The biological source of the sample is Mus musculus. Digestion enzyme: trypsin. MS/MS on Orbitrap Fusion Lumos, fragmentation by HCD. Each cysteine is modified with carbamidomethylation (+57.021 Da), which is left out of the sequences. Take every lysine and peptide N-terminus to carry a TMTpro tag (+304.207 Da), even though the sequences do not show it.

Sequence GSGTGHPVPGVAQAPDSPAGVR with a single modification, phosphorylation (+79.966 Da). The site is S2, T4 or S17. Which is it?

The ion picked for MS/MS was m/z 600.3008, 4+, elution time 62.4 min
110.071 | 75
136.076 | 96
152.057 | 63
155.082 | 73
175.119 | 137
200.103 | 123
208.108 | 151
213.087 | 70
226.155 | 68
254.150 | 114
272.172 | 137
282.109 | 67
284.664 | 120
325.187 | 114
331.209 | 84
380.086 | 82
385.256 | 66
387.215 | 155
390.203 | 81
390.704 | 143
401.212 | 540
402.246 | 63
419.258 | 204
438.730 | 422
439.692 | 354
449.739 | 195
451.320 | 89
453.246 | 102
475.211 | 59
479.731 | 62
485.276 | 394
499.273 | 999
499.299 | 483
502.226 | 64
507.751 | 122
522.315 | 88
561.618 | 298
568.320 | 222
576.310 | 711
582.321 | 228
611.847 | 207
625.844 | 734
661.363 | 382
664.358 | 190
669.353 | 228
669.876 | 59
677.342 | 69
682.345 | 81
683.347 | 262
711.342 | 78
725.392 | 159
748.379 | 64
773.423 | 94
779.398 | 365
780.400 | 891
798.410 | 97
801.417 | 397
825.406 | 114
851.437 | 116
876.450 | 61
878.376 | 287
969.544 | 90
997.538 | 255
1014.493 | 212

Modification at S17 explains b8^2+ at 499.273, b10^2+ at 576.310 and b11^2+ at 625.844; modification at T4 does not. Putting the modification on S17 matches b8^2+ at 499.273, b10^2+ at 576.310 and b11^2+ at 625.844; putting it on S2 does not. The site is S17, and the peptide is written GSGTGHPVPGVAQAPDS[Phospho]PAGVR.

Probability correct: 0.98
Ion assignments: y1 175.119, y3 331.209, y4 402.246, y5 499.299, y8 878.376, y8^2+ 439.692, y9^2+ 475.211, b5 664.358, b6 801.417, b6^2+ 401.212, b7^2+ 449.739, b8 997.538, b8^2+ 499.273, b10^2+ 576.310, b11^2+ 625.844, b12^2+ 661.363, b13^2+ 725.392, y6-98 568.320, y6-98^2+ 284.664, y7-98 683.347, y8-98 780.400, y8-98^2+ 390.704, y9-98 851.437, a6 773.423, a8 969.544, PG internal 155.082, AQ internal 200.103, PD internal 213.087, VPG internal 254.150, PGVA internal 325.187, PDS[Phospho] internal 380.086, PGVAQ internal 453.246, imm. H 110.071